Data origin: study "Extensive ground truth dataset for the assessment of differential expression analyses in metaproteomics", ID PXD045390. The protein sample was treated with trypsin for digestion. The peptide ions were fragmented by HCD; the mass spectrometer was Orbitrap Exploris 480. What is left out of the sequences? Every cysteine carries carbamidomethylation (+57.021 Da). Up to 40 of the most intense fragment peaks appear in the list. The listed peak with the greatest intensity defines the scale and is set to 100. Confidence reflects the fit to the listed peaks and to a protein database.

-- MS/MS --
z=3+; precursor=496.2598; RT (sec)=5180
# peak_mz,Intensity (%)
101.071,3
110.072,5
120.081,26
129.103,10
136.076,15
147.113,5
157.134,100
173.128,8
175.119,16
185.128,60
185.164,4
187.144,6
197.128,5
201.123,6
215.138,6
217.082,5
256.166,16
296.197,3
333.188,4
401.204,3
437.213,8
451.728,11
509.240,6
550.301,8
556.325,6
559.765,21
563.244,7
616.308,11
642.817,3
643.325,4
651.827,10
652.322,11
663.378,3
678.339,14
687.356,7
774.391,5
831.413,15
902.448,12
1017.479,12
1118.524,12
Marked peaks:
- 175.119: y1 +R
- 437.213: y3 +FD
- 550.301: y4 +L
- 687.356: y5 +H
- 774.391: y6 +S
- 831.413: y7 +G
- 902.448: y8 +A
- 451.728: y8(2+)
- 1017.479: y9 +D
- 509.240: y9(2+)
- 1118.524: y10 +T
- 559.765: y10(2+)
- 616.308: y11(2+) +L
- 651.827: y12(2+) +A
- 185.128: b2 +AL
- 256.166: b3 +A
- 642.817: y12-H2O(2+)
- 157.134: a2
- 187.144: LT-CO internal
- 197.128: LT-H2O internal
- 215.138: LT internal
- 217.082: TD internal
- 401.204: ALTD internal
- 110.072: imm. H
- 120.081: imm. F
- 643.325: y12-H2O(2+) M+1
- 652.322: y12(2+) M+1
Proposed peptides: {"ALALTDAGSHLFDR": "99%"}
PTMs: none | Theoretical neutral mass: 1485.7576 Da | Error: -0.0 ppm | Matched intensity: 82%